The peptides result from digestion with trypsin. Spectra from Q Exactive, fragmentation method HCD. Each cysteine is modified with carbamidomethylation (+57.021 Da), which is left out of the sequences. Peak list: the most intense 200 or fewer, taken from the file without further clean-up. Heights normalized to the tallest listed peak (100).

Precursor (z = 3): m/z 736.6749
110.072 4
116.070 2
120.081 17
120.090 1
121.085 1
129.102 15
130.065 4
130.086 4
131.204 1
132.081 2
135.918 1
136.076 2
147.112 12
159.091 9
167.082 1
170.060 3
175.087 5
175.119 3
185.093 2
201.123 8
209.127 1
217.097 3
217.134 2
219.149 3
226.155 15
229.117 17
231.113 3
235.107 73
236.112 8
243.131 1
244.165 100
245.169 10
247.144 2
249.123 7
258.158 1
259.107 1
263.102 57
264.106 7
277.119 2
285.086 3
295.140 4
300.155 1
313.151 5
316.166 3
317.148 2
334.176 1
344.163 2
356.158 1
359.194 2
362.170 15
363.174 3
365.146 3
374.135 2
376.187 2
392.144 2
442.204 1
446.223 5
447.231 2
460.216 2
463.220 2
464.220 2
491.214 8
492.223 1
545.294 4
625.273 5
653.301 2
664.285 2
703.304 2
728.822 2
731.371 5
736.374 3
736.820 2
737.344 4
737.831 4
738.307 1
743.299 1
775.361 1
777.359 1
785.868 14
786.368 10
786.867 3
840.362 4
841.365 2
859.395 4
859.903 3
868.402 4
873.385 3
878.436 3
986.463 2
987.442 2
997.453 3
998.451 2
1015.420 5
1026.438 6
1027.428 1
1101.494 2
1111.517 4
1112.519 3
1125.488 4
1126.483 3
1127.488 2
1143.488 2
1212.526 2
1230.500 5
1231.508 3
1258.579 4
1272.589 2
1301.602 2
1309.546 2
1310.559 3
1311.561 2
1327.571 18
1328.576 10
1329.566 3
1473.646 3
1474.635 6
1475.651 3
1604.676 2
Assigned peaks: {"147.112": "y1", "244.165": "y2", "359.194": "y3", "446.223": "y4", "545.294": "y5", "731.371": "y6", "1111.517": "y9", "1258.579": "y10", "785.868": "y13²⁺", "859.395": "y14²⁺", "263.102": "b2", "362.170": "b3", "491.214": "b4", "129.102": "y1-H2O", "130.086": "y1-NH3", "226.155": "y2-H2O", "728.822": "y12-NH3²⁺", "777.359": "y13-NH3²⁺", "344.163": "b3-H2O", "873.385": "b14-NH3²⁺", "235.107": "a2", "334.176": "a3", "463.220": "a4", "167.082": "internal PS-H2O", "185.093": "internal PS", "201.123": "internal VE-CO", "219.149": "internal FV-CO", "229.117": "internal VE", "247.144": "internal FV", "249.123": "internal EF-CO", "259.107": "internal EF-H2O", "277.119": "internal EF", "295.140": "internal PSQ-H2O", "313.151": "internal PSQ", "376.187": "internal FVE", "460.216": "internal FPSQ", "703.304": "internal PSQFNE", "110.072": "immonium H", "120.081": "immonium F", "159.091": "immonium W", "121.085": "immonium F+i", "236.112": "a2+i", "245.169": "y2+i", "264.106": "b2+i", "363.174": "b3+i", "786.368": "y13²⁺+i", "786.867": "y13²⁺+2i", "859.903": "y14²⁺+i", "1112.519": "y9+i"}
Sequence: DFVEFPSQFNEHWVSDPK
Estimated confidence: 0.99
PTMs: none; Precursor error: +3.1 ppm; Intensity explained: 71%; Backbone bonds with an ion: 12 of 17; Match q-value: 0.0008; Order taken from the database: D1-F2, P6-Q8, N10-H12